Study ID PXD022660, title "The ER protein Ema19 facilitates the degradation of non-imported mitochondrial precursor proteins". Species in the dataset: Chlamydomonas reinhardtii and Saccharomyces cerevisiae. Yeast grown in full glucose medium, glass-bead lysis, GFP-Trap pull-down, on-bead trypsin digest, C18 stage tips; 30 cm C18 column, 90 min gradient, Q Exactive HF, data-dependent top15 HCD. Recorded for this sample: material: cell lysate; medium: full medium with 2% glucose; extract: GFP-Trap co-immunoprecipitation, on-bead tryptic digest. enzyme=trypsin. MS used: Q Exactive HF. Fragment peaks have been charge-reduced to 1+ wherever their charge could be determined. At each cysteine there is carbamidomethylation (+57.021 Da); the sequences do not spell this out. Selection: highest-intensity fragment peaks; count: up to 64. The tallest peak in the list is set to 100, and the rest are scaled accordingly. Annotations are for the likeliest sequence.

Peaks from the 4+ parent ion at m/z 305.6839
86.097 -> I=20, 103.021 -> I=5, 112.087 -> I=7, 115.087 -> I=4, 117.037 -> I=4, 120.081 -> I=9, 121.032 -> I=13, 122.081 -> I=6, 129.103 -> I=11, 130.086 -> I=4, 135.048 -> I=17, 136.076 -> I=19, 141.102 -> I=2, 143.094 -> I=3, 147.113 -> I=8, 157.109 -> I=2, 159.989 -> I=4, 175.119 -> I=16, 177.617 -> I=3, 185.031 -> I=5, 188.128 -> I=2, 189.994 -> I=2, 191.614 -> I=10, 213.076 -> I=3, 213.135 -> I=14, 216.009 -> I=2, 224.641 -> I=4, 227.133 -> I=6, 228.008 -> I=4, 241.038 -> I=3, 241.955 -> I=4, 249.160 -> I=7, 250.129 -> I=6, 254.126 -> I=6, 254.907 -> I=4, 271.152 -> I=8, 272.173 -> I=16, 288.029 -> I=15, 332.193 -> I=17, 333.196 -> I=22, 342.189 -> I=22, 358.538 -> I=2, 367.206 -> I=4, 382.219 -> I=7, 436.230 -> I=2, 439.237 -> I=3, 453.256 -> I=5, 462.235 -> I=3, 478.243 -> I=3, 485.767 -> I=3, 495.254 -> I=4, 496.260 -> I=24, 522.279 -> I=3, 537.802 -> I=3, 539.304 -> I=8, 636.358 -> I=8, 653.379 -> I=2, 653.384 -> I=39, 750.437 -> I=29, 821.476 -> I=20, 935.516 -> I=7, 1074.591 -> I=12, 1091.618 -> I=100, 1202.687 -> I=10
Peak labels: {"y9": 1091.618, "y5": 653.384, "y6": 750.437, "internal NRA": 342.189, "y7": 821.476, "y2": 272.173, "y1": 175.119, "y9-17": 1074.591, "b3-17^2+": 191.614, "y4-17": 539.304, "y5-17": 636.358, "internal NR": 271.152, "imm R-17": 112.087, "b3-17": 382.219, "b4-17^2+": 227.133, "b4-17": 453.256, "y6-17^2+": 367.206, "y9-17^2+": 537.802, "y1-18": 157.109}
Sequences that fit:
1. KNRAPPQRPR	99%
Mods: none | Molecular formula: C51H90N22O13 | Theoretical neutral mass: 1218.7058 Da | Precursor mass error: +0.6 ppm | Backbone bonds with an ion: 6 of 9